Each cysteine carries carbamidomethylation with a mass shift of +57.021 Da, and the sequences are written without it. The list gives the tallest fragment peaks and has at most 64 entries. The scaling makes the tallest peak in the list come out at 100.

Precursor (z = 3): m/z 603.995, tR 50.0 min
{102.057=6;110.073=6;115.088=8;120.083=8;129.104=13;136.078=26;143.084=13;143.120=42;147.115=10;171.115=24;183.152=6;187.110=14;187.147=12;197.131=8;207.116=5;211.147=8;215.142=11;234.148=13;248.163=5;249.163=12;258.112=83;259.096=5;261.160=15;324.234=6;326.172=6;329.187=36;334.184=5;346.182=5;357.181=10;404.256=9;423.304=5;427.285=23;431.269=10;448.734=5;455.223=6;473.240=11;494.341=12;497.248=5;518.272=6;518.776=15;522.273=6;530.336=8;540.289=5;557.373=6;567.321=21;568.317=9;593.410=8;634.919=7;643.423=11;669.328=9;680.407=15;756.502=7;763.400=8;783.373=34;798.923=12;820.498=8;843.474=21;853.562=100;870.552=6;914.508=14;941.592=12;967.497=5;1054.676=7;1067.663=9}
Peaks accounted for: 783.37 b7, 136.08 immonium Y, 843.47 y7, 567.32 y5, 680.41 y6, 914.51 y8, 234.15 y2, 129.10 y1-H2O, 357.18 internal ENL, 147.12 y1, 669.33 b6, 404.26 y4, 110.07 immonium H, 102.06 immonium E, 522.27 b5-H2O, 540.29 b5, 967.50 b9, 448.73 b8^2, 497.25 internal YIYG
Candidate sequences:
#1 HTISTENLAYIYGISK: 0.99
Modifications: none; Chemical formula: C82H128N20O26; Theoretical neutral mass: 1808.9309 Da; Matched intensity: 27%; Backbone bonds with an ion: 10 of 15; Protein match: Glycosyl transferase family 1 domain-containing protein (CNY62_04685, A0A1D2LXV5); Residues: 693-708; Protein's organism: Brochothrix thermosphacta; Measured neutral mass: 1808.963 Da; Residues the ladder does not order: H1-T5, G13-I14
Probable co-eluting peptide: AVEELTLIAGQKPVITK (3+, m/z 604.04): 171.12 b2, 248.16 y2, 557.37 y5, 870.55 y8, 941.59 y9, 1054.68 y10

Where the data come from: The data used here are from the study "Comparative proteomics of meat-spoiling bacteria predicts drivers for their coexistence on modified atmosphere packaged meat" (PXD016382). Sample details: material: bacterial cells; medium: meat simulation medium; time: exponential growth phase. Proteins were proteolysed with trypsin. How were the spectra acquired? On Q Exactive HF-X, using HCD.